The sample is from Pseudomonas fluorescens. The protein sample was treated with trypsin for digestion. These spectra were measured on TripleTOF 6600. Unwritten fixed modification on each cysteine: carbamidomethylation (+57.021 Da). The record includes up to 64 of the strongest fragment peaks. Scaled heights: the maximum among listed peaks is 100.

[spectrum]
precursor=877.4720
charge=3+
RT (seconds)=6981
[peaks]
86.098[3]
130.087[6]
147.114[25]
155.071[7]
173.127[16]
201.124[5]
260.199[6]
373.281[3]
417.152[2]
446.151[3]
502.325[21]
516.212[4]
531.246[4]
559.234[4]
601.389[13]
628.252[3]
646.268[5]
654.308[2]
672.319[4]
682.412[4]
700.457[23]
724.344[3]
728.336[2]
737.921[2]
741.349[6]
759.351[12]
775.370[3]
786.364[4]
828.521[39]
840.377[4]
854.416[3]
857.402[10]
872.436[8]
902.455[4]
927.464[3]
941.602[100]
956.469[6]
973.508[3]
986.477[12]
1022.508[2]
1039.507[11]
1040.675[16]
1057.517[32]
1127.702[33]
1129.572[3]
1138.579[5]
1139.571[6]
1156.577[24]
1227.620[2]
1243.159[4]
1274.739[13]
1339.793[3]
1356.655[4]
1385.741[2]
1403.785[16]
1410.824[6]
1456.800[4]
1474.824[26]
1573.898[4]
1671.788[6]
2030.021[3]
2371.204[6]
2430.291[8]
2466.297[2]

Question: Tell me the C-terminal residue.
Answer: Residue: lysine (K).

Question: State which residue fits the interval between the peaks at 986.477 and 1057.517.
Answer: Difference 71.040, in line with alanine (A) (residue mass 71.037).

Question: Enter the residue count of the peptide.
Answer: Number of residues: 24.

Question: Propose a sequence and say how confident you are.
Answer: SISQDDILNAVAEM[Oxidation]SVLQVVELIK - near certain

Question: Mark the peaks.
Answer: y8 at 941.602; y7 at 828.521; y10 at 1127.702; b10 at 1057.517; y13 at 1474.824; y1 at 147.114; b11 at 1156.577; y6 at 700.457; y4 at 502.325; a2 at 173.127; y12 at 1403.785; y9 at 1040.675; y11 at 1274.739; y5 at 601.389; b9 at 986.477; b7 at 759.351; b10-H2O at 1039.507; y22 at 2430.291; b8 at 872.436; b16-H2O at 1671.788; b7-H2O at 741.349; b11-NH3 at 1139.571; y1-NH3 at 130.087; y2 at 260.199; y13-CH4SO at 1410.824; b22 at 2371.204; b2 at 201.124; b6 at 646.268; b11-H2O at 1138.579; y14 at 1573.898; y13-H2O at 1456.800; b13 at 1356.655; b5 at 531.246; immonium L/I at 86.098; b19 at 2030.021; y12-CH4SO at 1339.793; b6-H2O at 628.252; b8-H2O at 854.416; internal SQDD at 446.151; y3 at 373.281; b23-H2O at 2466.297; b12 at 1227.620; y13++ at 737.921

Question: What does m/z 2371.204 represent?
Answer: m/z 2371.204 is b22: the first 22 residues (SISQDDILNAVAEMSVLQVVEL), charge 1+.